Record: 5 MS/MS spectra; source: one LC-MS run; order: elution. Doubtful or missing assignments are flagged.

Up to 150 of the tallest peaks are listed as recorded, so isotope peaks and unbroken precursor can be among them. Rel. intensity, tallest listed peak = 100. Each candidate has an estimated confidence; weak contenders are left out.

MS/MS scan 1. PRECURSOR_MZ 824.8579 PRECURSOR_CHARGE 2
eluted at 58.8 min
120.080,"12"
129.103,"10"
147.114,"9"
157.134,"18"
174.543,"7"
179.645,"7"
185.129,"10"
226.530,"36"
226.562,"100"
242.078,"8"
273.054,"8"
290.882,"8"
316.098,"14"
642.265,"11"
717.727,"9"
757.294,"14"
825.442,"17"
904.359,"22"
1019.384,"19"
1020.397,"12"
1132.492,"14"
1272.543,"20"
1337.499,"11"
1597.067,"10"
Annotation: Imm-F 120.080 | a2+ 157.134 | b2+ 185.129 | y5+ 642.265 | y6+ 757.294 | y7+ 904.359 | y8+ 1019.384 | y9+ 1132.492
Candidate peptides:
1) AIQGM[Oxidation]LDFDYSC[Carbamidomethyl]GR - strong
PTMs: oxidation on M5 and carbamidomethylation on C12; Intensity explained: 30%; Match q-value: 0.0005

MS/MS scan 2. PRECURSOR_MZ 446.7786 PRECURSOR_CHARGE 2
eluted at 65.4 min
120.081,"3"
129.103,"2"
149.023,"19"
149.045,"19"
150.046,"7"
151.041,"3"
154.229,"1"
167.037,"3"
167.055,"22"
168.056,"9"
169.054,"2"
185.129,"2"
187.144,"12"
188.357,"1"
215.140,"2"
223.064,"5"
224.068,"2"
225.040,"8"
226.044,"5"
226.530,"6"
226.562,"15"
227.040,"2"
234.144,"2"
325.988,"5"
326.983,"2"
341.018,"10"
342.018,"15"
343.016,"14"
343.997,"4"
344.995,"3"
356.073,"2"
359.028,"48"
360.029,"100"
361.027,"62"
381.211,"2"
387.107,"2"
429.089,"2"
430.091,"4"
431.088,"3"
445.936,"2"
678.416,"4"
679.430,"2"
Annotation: Imm-F 120.081 | y1-H2O+ 129.103 | a2+ 187.144 | b2+ 215.140 | y2+ 234.144 | y3+ 381.211 | y6+ 678.416
Candidate peptides:
1) TIALLFSK - strong
PTMs: none; Intensity explained: 6%; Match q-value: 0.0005

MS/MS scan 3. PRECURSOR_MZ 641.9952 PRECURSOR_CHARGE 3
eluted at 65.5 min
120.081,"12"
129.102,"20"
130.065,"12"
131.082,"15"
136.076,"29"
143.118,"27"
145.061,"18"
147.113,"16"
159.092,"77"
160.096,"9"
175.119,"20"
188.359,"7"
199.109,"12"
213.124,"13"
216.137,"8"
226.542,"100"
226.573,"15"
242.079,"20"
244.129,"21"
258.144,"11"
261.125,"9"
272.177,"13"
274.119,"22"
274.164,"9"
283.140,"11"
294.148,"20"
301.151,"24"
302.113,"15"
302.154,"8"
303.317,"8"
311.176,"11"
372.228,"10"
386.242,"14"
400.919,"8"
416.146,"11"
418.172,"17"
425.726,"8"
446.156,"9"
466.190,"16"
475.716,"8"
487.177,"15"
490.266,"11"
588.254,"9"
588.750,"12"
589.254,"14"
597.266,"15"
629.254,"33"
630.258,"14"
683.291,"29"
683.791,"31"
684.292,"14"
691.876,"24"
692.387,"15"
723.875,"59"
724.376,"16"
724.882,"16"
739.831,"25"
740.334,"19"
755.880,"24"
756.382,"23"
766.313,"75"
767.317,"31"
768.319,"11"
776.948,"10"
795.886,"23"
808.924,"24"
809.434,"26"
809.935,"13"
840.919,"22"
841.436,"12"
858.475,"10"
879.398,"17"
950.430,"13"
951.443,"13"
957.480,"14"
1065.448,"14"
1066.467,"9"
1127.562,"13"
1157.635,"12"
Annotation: y1-H2O+ 129.102 | b2+ 145.061 | y1+ 147.113 | a3+ 216.137 | b3+ 244.129 | y4-NH3++ 261.125 | b4-H2O+ 283.140 | y2+ 294.148 | b4+ 301.151 | b4+ iso1 302.154 | y13-CH4SO++ 723.875 | y13-CH4SO++ iso1 724.376 | y13-CH4SO++ iso2 724.882 | y13++ 755.880 | y13++ iso1 756.382 | y15-CH4SO++ 808.924 | y15++ 840.919 | b10-CH4SO+ 841.436
Candidate peptides:
1) SGVGISAM[Oxidation]SVLRPDLMM[Oxidation]K - weak
2) SGVGISAMSVLRPDLM[Oxidation]M[Oxidation]K - very weak
3) SGVGISAM[Oxidation]SVLRPDLM[Oxidation]MK - very weak
The site of the modification is ambiguous.
Likely interfering peptide: GSDWLGDQDAIHYMC[Carbamidomethyl]R [z=3] - y1+ 175.119 | y3+ 466.190 | y4+ 629.254 | y5+ 766.313 | y6+ 879.398 | y7+ 950.430

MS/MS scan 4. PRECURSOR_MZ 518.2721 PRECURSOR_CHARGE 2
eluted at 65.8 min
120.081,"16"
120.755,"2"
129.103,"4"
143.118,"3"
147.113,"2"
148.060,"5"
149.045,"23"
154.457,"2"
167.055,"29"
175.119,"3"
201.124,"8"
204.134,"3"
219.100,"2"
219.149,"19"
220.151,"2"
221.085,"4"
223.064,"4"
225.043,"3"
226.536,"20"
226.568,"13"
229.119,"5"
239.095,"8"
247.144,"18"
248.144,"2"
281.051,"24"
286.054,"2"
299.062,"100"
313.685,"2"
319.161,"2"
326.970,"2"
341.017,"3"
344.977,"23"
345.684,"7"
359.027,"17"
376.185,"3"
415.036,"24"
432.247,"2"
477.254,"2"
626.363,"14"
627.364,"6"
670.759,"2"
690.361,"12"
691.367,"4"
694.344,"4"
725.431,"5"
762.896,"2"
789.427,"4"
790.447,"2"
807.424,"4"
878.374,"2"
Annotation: Imm-F 120.081 | y1-H2O+ 129.103 | y1+ 147.113 | a2+ 201.124 | y2+ 204.134 | b2+ 229.119 | y3+ 319.161 | y4+ 432.247 | y6+ 694.344 | y7-H2O+ 789.427 | y7+ 807.424
Candidate peptides:
1) VEIFDLDGK - strong
PTMs: none; Intensity explained: 12%; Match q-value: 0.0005; From protein: Uncharacterized protein (FOMPIDRAFT_1156848, S8FTQ8)

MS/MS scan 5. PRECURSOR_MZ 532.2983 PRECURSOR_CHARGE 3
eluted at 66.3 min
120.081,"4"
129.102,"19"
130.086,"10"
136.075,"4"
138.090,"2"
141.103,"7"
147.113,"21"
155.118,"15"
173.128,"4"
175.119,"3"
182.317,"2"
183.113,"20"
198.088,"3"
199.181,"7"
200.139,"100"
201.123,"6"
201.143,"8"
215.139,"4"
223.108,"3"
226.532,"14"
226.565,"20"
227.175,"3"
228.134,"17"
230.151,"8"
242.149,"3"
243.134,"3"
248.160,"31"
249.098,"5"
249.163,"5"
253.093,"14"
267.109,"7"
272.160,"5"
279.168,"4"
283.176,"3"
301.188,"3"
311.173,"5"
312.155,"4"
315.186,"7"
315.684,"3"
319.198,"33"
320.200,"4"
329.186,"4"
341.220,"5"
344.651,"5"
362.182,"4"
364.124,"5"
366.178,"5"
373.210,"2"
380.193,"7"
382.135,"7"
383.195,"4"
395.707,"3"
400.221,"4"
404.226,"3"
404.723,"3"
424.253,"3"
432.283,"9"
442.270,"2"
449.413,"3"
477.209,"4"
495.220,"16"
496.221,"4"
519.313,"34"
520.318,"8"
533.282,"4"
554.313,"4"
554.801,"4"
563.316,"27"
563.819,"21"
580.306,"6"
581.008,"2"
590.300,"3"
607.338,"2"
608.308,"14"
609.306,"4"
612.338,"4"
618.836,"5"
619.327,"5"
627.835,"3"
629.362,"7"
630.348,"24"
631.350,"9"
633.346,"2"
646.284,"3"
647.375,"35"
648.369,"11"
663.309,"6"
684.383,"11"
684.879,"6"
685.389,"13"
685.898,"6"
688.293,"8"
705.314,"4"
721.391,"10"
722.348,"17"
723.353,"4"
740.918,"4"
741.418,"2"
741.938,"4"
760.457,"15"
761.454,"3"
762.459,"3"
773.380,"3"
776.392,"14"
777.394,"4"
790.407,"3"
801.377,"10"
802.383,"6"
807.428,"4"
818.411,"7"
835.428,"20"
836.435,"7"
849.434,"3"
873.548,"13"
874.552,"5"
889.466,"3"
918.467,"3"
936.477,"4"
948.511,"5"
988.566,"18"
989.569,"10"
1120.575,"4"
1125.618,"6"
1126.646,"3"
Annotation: y1-H2O+ 129.102 | y1-NH3+ 130.086 | y1+ 147.113 | internal SI-CO 173.128 | internal SI-H2O 183.113 | internal LL-CO 199.181 | a2+ 200.139 | internal SI 201.123 | a2+ iso1 201.143 | internal LE-CO 215.139 | internal LL 227.175 | b2+ 228.134 | y2-H2O+ 230.151 | internal IQ 242.149 | internal LE 243.134 | y2+ 248.160 | internal EH-H2O 249.098 | y2+ iso1 249.163 | internal HD 253.093 | internal EH 267.109 | internal SIA 272.160 | y3-H2O+ 301.188 | y6-H2O++ 315.186 | y6-H2O++ iso1 315.684 | y3+ 319.198 | y3+ iso1 320.200 | b3+ 341.220 | internal LEH-H2O 362.182 | internal EHD-H2O 364.124 | internal HDL 366.178 | internal SIAT 373.210 | internal LEH 380.193 | internal EHD 382.135 | internal QSIA 400.221 | y4+ 432.283 | internal LEHD 495.220 | internal LEHD iso1 496.221 | y5+ 519.313 | y5+ iso1 520.318 | y10-H2O++ 554.313 | y10-NH3++ 554.801 | y10++ 563.316 | y10++ iso1 563.819 | b5-NH3+ 590.300 | y11-H2O++ 618.836 | y11-NH3++ 619.327 | y11++ 627.835 | y6-H2O+ 629.362 | y6-NH3+ 630.348 | y6-NH3+ iso1 631.350 | y6+ 647.375 | y12++ 684.383 | y12++ iso1 684.879 | b6-NH3+ 705.314 | b6+ 722.348 | b6+ iso1 723.353 | y13++ 740.918 | y13++ iso1 741.418 | y7+ 760.457 | y7+ iso1 761.454 | y7+ iso2 762.459 | b7-NH3+ 818.411 | b7+ 835.428 | b7+ iso1 836.435 | y8+ 873.548 | y8+ iso1 874.552 | b8+ 948.511 | y9+ 988.566 | y9+ iso1 989.569 | y10+ 1125.618
Candidate peptides:
1) NLLEHDLIQSIATK - very strong
PTMs: none; Intensity explained: 72%; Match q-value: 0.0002; From protein: NADP-dependent oxidoreductase domain-containing protein (FOMPIDRAFT_1023202, S8FJB3)

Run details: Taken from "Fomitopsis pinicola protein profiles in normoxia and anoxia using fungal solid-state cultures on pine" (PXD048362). Organism of origin: Fomitopsis pinicola. For digestion, trypsin was used. Instrument used: Orbitrap Exploris 480.